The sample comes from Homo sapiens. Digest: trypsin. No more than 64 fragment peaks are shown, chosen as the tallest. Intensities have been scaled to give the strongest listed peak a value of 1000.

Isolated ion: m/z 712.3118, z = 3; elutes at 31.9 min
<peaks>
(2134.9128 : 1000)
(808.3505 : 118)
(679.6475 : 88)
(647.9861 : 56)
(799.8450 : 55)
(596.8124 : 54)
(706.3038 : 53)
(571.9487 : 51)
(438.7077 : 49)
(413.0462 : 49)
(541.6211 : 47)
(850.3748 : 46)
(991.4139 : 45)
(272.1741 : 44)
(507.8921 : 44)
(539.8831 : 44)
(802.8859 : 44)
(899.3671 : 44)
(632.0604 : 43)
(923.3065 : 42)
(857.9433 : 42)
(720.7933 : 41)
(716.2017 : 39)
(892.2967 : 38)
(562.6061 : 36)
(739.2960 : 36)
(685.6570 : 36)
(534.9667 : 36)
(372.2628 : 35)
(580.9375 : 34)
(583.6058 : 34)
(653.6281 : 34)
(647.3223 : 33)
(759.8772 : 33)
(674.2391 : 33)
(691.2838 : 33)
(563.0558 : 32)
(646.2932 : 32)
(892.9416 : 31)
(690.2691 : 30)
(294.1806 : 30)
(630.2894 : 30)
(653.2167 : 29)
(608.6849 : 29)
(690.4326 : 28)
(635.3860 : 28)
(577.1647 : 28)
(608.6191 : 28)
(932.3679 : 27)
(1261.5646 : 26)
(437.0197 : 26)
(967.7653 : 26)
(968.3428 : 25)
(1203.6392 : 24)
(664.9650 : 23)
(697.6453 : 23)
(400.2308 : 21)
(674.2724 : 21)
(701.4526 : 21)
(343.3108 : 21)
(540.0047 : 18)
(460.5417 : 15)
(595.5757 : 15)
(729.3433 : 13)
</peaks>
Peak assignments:
  272.1741 y2 +PR
  690.2691 y6
  808.3505 y13(2+)
  630.2894 b11(2+)
  932.3679 b16(2+)
  799.8450 y13-NH3(2+)
  679.6475 precursor-H3PO4(3+)
  706.3038 precursor-H2O(3+)
  2134.9128 precursor
Sequences that fit:
* GPALT[Phospho]PIRDEEWGGHS[Phospho]PR	possible
Observed mass: 2133.914 Da